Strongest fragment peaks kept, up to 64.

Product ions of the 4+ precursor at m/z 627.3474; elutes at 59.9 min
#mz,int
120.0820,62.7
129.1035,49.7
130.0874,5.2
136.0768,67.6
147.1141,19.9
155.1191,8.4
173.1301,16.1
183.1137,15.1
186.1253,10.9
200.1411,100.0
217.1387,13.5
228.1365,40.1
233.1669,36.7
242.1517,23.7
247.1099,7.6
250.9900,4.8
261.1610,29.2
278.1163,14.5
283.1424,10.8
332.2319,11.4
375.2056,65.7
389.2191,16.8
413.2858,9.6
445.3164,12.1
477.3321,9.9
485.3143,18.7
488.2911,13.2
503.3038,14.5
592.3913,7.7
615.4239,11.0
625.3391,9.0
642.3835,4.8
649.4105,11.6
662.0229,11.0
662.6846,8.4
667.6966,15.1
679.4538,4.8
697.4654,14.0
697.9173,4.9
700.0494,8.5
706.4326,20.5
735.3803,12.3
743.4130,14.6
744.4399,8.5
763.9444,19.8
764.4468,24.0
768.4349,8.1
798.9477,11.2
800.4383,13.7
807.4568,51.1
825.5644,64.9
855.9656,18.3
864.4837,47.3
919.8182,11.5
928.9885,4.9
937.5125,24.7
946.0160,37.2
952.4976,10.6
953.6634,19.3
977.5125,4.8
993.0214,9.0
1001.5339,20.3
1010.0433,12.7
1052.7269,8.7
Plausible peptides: {"NLFLQYNSDNNMVKPLGLLGKK": "very strong"}
Calculated mass: 2505.3414 Da | Share of listed intensity explained: 76% | Protein's organism: Homo sapiens
Fragment matches:
mz,ion
120.0820,imm(F)
129.1035,y1-H2O
130.0874,y1-NH3
136.0768,imm(Y)
147.1141,y1
186.1253,int GK
200.1411,a2
228.1365,b2
233.1669,int LF-CO
242.1517,int LQ
261.1610,int LF
278.1163,int YN
332.2319,y3
375.2056,b3
389.2191,int FLQ
413.2858,y8++
445.3164,y4
477.3321,y9++
488.2911,b4
592.3913,y11++
615.4239,y6
649.4105,y12++
697.9173,y13-NH3++
706.4326,y13++
763.9444,y14++
764.4468,y14++ isotope
798.9477,y15-NH3++
807.4568,y15++
825.5644,y8
855.9656,y16-NH3++
864.4837,y16++
946.0160,y17++
953.6634,y9
1001.5339,y18-NH3++
1010.0433,y18++
1052.7269,y10

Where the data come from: Organism of origin: Homo sapiens. Protein cleavage by trypsin. The spectra were recorded with HCD fragmentation.